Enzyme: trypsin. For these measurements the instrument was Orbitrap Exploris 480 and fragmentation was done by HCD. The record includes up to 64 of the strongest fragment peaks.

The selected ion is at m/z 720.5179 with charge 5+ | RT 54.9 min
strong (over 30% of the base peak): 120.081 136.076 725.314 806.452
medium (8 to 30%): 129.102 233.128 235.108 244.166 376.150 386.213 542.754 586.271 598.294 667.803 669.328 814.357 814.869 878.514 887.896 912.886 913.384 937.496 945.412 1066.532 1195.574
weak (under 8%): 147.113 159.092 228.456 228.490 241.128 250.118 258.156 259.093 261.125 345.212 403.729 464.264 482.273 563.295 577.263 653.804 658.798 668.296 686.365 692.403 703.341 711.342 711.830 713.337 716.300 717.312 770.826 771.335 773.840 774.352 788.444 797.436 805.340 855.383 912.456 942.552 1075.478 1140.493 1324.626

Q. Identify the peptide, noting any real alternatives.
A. TRQPDAKDGDSYDPYDFSDTEEEMPQVHTPK
Estimated confidence: 99%

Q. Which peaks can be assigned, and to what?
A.
120.081: immonium F
129.102: y1-H2O
136.076: immonium Y
147.113: y1
233.128: b4-H2O(2+)
235.108: int. FS
241.128: b2-NH3
244.166: y2
258.156: b2
259.093: int. EE
261.125: int. PY
345.212: y3
376.150: int. YDP
386.213: b3
403.729: y7(2+)
464.264: y4-H2O
482.273: y4
542.754: b10(2+)
563.295: int. PQVHT
577.263: b11-H2O(2+)
586.271: b11(2+)
598.294: b5
653.804: y11-H2O(2+)
658.798: b12-H2O(2+)
667.803: b12(2+)
669.328: b6
713.337: y12(2+)
717.312: y18(3+)
725.314: b13(2+)
773.840: b14(2+)
788.444: y7-H2O
806.452: y7
814.357: y14(2+)
887.896: y15(2+)
912.456: b8
912.886: b16(2+)
913.384: b16(2+) M+1
937.496: y8
945.412: y16(2+)
1066.532: y9
1075.478: y18(2+)
1195.574: y10
1324.626: y11

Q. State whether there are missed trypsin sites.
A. Missed after R2 and K7; count 2.

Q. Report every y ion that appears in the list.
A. y1, y2, y3, y4, y7, y8, y9, y10, y11, y12, y14, y15, y16 and y18.